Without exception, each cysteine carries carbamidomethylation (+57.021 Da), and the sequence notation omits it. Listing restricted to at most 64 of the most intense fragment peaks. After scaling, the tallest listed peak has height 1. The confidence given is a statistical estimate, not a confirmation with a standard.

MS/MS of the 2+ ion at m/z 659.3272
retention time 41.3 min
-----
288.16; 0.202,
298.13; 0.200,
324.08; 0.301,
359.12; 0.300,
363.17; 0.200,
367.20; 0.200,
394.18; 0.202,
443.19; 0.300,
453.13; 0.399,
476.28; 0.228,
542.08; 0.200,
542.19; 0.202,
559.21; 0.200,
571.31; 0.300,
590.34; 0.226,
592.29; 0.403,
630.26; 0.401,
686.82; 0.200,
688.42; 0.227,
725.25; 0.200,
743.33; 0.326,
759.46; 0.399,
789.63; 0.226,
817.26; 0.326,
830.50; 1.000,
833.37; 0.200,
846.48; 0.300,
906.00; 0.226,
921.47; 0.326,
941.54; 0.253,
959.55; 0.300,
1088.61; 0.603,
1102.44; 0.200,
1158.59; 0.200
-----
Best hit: DNEEAALVLDTK - 0.50 or DNEEAAIVLDTK - 0.50
The sequence fits with Ile and with Leu.
Measured neutral mass: 1316.640 Da
Interpreted peaks (first sequence): y4 476.28; y6 688.42; y7 759.46; y8 830.50; y9 959.55; y10 1088.61; b3 359.12; b5 559.21; b6 630.26; b7 743.33; y9-H2O 941.54; b5-NH3 542.19

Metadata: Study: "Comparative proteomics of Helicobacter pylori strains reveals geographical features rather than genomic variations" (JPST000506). The digest was prepared with trypsin.